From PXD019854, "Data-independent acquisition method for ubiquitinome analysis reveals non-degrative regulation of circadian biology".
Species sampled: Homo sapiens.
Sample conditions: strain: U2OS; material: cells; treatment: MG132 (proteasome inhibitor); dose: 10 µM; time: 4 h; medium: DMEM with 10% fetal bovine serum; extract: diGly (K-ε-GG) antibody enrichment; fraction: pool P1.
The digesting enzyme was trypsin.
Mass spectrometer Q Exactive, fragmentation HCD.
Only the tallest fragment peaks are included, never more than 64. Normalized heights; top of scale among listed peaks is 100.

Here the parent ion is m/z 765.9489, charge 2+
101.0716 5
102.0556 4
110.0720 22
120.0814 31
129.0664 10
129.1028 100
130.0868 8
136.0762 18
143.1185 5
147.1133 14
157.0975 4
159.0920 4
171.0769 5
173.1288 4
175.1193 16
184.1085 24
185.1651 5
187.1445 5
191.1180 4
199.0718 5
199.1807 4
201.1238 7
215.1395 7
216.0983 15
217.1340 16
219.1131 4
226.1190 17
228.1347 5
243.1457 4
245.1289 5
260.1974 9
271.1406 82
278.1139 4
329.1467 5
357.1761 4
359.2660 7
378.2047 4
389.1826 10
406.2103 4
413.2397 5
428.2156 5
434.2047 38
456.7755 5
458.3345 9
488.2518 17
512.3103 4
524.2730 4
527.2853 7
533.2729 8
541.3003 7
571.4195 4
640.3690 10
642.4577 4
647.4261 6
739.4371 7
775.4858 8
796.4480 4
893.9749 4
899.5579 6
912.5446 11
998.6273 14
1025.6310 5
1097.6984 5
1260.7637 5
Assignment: [+57.0215]-VNYVVQEAIVVIK (high)
Mods: carbamidomethylation on the N-terminus
Elemental formula: C71H119N17O20
Precursor error: +1.0 ppm
Explained intensity: 54%
Cleavages seen: 11 of 12
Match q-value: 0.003
Protein: AP-1 complex subunit beta-1 (AP1B1, Q10567)
Observed mass: 1529.883 Da
Stretches of unproven order: Q6-E7
Peaks accounted for: y1+ at 147.1133, y2+ at 260.1974, y3+ at 359.2660, y4+ at 458.3345, y5+ at 571.4195, y6+ at 642.4577, y8+ at 899.5579, y9+ at 998.6273, y10+ at 1097.6984, y11+ at 1260.7637, b1+ at 157.0975, b2+ at 271.1406, b3+ at 434.2047, b4+ at 533.2729, y1-NH3+ at 130.0868, a1+ at 129.1028, a2+ at 243.1457, a3+ at 406.2103, int(VQ) at 228.1347, int(NY) at 278.1139, int(QEA) at 329.1467, int(VQE) at 357.1761, int(EAIV) at 413.2397, int(VQEA) at 428.2156, Q immonium at 101.0716, E immonium at 102.0556, Y immonium at 136.0762